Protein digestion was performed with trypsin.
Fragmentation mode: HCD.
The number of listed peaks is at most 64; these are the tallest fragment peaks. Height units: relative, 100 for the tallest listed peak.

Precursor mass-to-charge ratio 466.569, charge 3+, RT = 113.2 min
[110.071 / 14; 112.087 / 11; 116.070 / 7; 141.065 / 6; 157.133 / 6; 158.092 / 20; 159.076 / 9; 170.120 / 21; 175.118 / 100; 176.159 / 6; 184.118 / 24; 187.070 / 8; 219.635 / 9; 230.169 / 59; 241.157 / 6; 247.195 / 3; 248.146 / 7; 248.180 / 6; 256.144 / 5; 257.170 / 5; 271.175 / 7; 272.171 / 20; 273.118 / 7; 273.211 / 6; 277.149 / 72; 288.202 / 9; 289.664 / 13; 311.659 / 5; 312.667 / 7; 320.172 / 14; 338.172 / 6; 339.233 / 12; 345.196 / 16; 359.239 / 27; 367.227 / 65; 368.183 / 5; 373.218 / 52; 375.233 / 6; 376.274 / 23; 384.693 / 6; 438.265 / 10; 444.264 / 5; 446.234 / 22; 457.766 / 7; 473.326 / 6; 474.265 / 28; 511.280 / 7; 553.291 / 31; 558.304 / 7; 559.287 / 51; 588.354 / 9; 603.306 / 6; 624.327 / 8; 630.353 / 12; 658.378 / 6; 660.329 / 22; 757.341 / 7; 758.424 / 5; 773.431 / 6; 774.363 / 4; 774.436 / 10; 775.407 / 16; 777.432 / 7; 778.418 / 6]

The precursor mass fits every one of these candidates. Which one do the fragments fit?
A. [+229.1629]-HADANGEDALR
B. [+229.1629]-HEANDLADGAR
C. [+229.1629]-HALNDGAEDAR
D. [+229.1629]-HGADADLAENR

The answer is A, [+229.1629]-HADANGEDALR. Per candidate, the matched b and y ions number 14 for A, 3 for B, 5 for C and 4 for D.

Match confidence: 99%
Marked peaks: 175.118: y1 | 277.149: b3^2 | 367.227: b1 | 230.169: tag ion | 553.291: b3 | 474.265: y4 | 359.239: y3 | 184.118: b1^2 | 660.329: y6 | 158.092: y1-NH3 | 110.071: imm(H) | 339.233: a1 | 112.087: imm(R-NH3) | 438.265: b2 | 159.076: int(AD-CO) | 288.202: y2 | 219.635: b2^2 | 624.327: b4 | 187.070: int(AD) | 271.175: y2-NH3 | 312.667: b4^2 | 757.341: y7-NH3 | 603.306: y5